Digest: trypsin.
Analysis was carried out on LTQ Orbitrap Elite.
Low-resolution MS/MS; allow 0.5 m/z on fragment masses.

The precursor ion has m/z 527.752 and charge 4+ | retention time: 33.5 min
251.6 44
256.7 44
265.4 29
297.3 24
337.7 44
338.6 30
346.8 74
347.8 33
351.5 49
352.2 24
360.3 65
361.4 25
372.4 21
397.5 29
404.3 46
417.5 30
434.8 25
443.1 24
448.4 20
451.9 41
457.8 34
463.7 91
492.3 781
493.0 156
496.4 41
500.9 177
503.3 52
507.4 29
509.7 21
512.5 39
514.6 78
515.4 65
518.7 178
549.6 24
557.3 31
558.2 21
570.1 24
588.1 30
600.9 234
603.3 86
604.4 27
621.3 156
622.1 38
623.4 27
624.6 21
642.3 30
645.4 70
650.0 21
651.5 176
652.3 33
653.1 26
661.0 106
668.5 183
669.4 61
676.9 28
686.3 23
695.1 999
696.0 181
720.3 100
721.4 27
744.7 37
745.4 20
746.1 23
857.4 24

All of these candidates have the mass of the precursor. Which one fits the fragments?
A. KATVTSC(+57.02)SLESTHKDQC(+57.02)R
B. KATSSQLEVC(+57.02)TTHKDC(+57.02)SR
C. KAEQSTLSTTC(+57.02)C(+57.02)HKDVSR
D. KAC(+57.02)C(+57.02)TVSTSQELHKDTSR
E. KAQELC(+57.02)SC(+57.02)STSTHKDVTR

KAC(+57.02)C(+57.02)TVSTSQELHKDTSR, option D.

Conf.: very high, 99%
Marked peaks:
y10 2+: 600.9
y11 2+: 651.5
y12 2+: 695.1
y12 3+: 463.7
y17 3+: 661.0
b3: 360.3
b5: 621.3
b6: 720.3
b5-H2O: 603.3
a4: 492.3
b5-H2O isotope: 604.4
b6 isotope: 721.4